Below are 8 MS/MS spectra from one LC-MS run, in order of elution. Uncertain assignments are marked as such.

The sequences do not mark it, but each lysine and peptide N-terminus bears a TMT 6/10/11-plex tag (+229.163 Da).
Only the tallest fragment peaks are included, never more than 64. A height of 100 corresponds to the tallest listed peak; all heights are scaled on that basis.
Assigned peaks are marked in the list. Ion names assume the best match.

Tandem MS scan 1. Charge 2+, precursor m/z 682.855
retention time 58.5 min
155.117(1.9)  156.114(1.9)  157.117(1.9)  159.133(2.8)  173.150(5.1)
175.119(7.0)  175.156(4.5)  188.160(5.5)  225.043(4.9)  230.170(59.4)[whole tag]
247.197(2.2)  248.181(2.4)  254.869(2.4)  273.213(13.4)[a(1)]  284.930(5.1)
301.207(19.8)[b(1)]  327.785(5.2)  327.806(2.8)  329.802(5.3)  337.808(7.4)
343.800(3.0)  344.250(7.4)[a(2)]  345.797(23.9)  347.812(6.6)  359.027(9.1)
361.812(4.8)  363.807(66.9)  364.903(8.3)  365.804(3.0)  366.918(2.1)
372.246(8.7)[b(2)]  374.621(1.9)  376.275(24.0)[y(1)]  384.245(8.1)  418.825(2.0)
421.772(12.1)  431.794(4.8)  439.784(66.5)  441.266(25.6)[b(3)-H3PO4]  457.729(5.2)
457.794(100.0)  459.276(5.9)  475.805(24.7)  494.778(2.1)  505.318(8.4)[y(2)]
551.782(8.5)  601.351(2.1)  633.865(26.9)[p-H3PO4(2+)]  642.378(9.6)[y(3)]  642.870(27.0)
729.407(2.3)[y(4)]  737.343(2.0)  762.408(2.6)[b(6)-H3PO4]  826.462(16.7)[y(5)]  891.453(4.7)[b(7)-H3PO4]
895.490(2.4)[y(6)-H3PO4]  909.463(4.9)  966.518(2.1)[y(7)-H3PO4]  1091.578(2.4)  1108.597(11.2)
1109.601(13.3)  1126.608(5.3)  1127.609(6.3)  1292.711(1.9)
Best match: AAS[Phospho]PSHEK
Probability: 0.99

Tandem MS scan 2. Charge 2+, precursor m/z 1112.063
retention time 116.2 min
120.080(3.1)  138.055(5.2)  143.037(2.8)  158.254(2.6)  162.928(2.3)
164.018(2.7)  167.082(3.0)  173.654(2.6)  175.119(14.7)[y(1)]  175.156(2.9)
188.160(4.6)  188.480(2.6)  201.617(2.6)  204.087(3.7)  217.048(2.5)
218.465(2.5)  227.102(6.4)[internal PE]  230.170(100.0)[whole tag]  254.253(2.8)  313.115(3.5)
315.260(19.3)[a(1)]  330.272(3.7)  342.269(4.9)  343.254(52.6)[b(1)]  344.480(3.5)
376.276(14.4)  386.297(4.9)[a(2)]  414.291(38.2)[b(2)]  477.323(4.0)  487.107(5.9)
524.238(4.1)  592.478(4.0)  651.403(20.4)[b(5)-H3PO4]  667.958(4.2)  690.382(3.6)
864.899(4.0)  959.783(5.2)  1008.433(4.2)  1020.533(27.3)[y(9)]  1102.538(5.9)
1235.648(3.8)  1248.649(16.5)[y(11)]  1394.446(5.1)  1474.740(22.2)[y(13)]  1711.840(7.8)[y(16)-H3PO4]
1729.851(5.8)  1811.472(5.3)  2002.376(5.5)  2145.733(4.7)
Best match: IAPAS[Phospho]PEIDLTTNSEVTR
Probability: 0.90

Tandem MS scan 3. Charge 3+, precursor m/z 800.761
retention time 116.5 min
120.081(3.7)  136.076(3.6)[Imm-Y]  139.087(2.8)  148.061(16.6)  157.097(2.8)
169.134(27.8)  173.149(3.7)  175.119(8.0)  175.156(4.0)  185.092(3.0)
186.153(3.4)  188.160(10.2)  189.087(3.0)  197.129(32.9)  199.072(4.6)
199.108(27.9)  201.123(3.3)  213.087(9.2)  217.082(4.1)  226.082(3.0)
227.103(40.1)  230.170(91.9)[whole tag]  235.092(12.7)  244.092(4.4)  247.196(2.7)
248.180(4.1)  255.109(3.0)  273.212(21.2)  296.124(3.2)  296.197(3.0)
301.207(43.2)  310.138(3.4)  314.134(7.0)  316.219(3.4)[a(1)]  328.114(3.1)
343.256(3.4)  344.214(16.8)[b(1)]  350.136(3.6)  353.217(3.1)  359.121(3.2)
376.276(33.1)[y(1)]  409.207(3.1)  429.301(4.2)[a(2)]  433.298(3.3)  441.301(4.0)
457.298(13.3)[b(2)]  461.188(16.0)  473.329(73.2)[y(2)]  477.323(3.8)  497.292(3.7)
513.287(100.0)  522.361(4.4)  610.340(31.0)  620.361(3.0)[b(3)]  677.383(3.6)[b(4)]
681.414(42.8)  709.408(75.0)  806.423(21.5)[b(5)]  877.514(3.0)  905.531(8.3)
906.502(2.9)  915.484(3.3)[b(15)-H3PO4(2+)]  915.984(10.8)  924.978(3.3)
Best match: NLYGEVIGTRT[Phospho]EAVDPK
Probability: 0.55
Competing matches: NLYGEVIGT[Phospho]RTEAVDPK (confidence 0.30)

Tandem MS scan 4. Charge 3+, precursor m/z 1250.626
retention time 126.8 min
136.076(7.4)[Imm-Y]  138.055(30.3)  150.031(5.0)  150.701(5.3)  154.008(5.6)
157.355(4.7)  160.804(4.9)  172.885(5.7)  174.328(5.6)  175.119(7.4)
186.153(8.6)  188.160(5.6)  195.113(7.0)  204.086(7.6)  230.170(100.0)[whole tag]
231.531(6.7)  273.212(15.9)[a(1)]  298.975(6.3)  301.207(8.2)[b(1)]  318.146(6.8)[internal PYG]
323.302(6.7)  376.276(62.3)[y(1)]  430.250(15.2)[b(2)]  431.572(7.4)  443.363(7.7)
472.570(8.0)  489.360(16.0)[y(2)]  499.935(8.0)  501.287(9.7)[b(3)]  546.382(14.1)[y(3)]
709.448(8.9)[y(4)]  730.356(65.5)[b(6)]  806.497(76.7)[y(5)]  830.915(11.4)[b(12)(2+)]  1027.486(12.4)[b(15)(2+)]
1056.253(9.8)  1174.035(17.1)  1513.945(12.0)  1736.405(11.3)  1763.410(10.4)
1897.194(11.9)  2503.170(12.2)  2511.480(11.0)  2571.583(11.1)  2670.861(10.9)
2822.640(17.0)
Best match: AEAGGDGEEEEKYETYEIEVEQPYGLK
Probability: 0.90

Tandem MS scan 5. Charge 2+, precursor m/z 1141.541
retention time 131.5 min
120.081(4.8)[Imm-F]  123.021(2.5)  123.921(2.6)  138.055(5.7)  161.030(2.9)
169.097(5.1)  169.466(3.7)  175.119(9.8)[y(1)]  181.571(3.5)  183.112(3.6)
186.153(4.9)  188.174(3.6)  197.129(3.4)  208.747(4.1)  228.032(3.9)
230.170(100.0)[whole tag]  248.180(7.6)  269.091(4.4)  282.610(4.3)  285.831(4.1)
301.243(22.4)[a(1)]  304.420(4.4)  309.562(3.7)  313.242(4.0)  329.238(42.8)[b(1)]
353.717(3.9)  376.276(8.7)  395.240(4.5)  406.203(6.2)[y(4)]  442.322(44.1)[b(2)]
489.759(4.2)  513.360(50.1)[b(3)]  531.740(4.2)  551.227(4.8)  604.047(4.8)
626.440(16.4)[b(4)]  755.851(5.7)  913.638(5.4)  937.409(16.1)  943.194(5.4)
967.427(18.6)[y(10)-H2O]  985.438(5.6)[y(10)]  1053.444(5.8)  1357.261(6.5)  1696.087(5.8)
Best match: VLALT[Phospho]NGFGDSSSFNGSSGR
Probability: 0.35
Competing matches: VLALTNGFGDS[Phospho]SSFNGSSGR (confidence 0.20); VLALTNGFGDSSS[Phospho]FNGSSGR (confidence 0.15); VLALTNGFGDSS[Phospho]SFNGSSGR (confidence 0.15)

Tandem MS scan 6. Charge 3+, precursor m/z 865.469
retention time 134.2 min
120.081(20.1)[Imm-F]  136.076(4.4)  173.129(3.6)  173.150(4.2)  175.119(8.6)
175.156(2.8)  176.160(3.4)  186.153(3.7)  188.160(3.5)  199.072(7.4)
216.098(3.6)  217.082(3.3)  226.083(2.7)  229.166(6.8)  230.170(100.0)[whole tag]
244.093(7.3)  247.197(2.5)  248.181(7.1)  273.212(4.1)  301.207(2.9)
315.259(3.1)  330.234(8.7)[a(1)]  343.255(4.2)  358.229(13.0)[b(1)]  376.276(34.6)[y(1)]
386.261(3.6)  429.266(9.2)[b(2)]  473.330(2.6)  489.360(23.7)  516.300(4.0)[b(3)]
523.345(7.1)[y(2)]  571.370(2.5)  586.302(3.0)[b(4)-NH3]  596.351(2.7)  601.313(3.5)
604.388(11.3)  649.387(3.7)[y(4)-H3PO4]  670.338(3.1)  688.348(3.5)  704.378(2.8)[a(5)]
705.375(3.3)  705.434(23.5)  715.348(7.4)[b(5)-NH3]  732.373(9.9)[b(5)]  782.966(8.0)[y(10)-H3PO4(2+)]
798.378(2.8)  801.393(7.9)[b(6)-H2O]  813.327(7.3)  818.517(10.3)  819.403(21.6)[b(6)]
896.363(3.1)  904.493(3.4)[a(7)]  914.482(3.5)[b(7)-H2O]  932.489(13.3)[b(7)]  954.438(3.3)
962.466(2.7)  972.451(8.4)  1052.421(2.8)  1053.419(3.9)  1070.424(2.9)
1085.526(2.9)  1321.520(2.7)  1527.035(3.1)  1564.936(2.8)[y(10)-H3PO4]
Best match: QASSESLPFSLNKGS[Phospho]FK
Probability: 0.75
Competing matches: QASSESLPFS[Phospho]LNKGSFK (confidence 0.20)

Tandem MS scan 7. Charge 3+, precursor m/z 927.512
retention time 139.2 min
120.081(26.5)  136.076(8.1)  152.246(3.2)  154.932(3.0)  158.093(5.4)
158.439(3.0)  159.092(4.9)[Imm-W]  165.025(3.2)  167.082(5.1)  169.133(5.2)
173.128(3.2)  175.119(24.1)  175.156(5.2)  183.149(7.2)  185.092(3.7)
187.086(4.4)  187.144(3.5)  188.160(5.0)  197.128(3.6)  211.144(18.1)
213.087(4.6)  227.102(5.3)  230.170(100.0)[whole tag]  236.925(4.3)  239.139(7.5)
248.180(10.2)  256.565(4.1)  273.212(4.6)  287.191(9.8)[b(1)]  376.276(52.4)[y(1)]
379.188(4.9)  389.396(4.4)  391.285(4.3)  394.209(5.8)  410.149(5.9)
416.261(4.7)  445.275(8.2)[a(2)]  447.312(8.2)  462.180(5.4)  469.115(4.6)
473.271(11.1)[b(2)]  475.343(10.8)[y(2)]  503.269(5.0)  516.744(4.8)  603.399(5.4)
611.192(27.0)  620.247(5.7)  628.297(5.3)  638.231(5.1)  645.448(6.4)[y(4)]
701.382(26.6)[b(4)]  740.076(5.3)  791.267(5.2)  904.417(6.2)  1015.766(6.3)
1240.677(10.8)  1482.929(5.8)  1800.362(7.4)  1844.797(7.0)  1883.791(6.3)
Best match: GWIDQT[Phospho]SLTASRPGSGIVVAVK
Probability: 0.35
Competing matches: GWIDQTSLTASRPGS[Phospho]GIVVAVK (confidence 0.20); GWIDQTS[Phospho]LTASRPGSGIVVAVK (confidence 0.20); GWIDQTSLTAS[Phospho]RPGSGIVVAVK (confidence 0.10)

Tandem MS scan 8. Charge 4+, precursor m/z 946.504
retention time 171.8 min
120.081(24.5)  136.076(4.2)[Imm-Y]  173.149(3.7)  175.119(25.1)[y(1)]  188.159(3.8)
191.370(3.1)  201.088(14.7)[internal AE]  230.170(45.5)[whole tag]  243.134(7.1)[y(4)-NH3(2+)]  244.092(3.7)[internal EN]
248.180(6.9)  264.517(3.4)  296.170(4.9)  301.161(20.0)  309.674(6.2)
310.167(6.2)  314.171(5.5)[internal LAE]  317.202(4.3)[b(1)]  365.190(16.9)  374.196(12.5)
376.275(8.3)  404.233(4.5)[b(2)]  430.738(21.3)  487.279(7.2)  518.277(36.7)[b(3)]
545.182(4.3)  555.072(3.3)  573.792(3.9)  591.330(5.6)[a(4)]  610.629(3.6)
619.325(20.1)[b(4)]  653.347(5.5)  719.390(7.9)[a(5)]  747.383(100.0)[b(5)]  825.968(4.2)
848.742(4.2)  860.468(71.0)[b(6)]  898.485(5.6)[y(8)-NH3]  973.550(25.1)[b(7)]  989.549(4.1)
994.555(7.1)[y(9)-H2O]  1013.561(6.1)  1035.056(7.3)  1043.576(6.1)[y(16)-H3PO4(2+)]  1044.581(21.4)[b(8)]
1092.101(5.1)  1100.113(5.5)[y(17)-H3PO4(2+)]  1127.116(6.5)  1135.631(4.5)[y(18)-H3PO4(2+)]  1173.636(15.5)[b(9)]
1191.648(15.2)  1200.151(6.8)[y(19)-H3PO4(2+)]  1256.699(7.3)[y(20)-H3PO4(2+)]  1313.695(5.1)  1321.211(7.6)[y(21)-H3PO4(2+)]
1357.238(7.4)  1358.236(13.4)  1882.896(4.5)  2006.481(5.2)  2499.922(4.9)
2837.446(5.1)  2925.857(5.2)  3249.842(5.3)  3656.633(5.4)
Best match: SSNTQLLAELEALS[Phospho]ENLYQKPQVSVGNRR
Probability: 0.70
Competing matches: SSNTQLLAELEALSENLYQKPQVS[Phospho]VGNRR (confidence 0.25)

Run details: Organism(s): Arabidopsis thaliana. The study asks how the thylakoid kinase STN7 affects leaf senescence in Arabidopsis. Thylakoid membrane proteomes and phosphoproteomes from wild type and stn7 mutant leaves across senescence were compared using 6-plex TMT labelling, with all conditions mixed in each run. Sample details: material: leaf thylakoid membrane; extract: phosphopeptides (Fe3+-NTA IMAC enrichment); fraction: 03. The digestion used trypsin. Mass spectrometer used: Q Exactive.